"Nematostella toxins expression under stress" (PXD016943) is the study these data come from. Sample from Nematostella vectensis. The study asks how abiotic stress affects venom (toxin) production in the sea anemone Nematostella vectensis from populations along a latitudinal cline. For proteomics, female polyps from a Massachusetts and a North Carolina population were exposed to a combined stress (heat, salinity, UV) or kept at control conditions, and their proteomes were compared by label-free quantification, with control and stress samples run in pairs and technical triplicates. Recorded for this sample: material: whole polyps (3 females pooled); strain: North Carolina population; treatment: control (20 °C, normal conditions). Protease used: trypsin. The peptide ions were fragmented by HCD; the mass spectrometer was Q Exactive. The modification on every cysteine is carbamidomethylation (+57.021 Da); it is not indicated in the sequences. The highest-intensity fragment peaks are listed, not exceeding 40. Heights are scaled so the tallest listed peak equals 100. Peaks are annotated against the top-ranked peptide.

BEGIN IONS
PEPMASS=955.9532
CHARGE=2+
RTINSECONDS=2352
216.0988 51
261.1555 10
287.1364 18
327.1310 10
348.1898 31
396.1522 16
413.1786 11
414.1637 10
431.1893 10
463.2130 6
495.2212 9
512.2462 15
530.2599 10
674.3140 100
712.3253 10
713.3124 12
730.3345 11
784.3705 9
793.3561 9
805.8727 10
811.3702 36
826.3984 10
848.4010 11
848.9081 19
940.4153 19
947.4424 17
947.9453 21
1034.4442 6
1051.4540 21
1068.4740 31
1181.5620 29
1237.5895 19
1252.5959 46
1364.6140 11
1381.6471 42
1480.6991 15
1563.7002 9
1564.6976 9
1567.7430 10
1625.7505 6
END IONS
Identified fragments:
y2 261.16
y3 348.19
y4 463.21
y6 674.31
y7 811.37
y8 940.42
y9 1068.47
y10 1181.56
y11 1252.60
y12 1381.65
y13 1480.70
y14 1567.74
y14++ 784.37
y16++ 848.40
b2 216.10
b3 287.14
b5 431.19
b6 530.26
b8 730.33
b12 1237.59
b15 1563.70
y7-H2O 793.36
y9-NH3 1051.45
y12-NH3 1364.61
b4-NH3 327.13
b5-H2O 413.18
b5-NH3 414.16
b6-H2O 512.25
b8-H2O 712.33
b8-NH3 713.31
b9-NH3 826.40
parent-NH3++ 947.44
y16++ isotope 848.91
parent-NH3++ isotope 947.95
b15 isotope 1564.70
Likeliest peptide: TNAGSVEAIQEHPNDSNK (high)
Modified residues: none | Elemental formula: C77H123N25O32 | Matched intensity: 94% | Backbone bonds with an ion: 14 of 17 | Source protein: Lethal giant larvae homologue 2 domain-containing protein (NEMVEDRAFT_v1g85009, A7RKR7) | Organism: Nematostella vectensis | Precursor neutral mass: 1909.892 Da